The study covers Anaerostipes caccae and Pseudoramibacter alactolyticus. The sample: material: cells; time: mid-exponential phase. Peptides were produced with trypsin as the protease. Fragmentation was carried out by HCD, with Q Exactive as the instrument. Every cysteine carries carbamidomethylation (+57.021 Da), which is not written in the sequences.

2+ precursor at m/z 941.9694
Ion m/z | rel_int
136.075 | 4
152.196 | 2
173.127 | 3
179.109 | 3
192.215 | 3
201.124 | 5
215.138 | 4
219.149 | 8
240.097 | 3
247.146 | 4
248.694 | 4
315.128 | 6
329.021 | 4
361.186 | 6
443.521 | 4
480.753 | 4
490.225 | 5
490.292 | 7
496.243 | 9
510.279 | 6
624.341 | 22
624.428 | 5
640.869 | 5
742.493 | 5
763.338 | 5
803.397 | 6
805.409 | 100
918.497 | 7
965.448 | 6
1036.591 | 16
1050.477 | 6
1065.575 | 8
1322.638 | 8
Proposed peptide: FVNEAEQFIPPETAKY
Probability: 90%
Not ruled out: nothing close
Mods: none
Formula: C88H127N19O27
Theoretical neutral mass: 1881.9149 Da
Share of listed intensity explained: 59%
Cleavages seen: 7 of 15
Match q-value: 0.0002
From protein: 4Fe-4S binding domain protein (ANACAC_03651, B0MJ46)
Taxon: Anaerostipes caccae
Observed mass: 1881.924 Da
Ion assignments: 805.41 -> y7, 496.24 -> PPETA internal, 1322.64 -> y11, 1065.58 -> y9, 219.15 -> a2, 918.50 -> y8, 965.45 -> b8, 361.19 -> b3, 315.13 -> NEA internal, 490.23 -> b4, 136.08 -> Imm-Y, 247.15 -> b2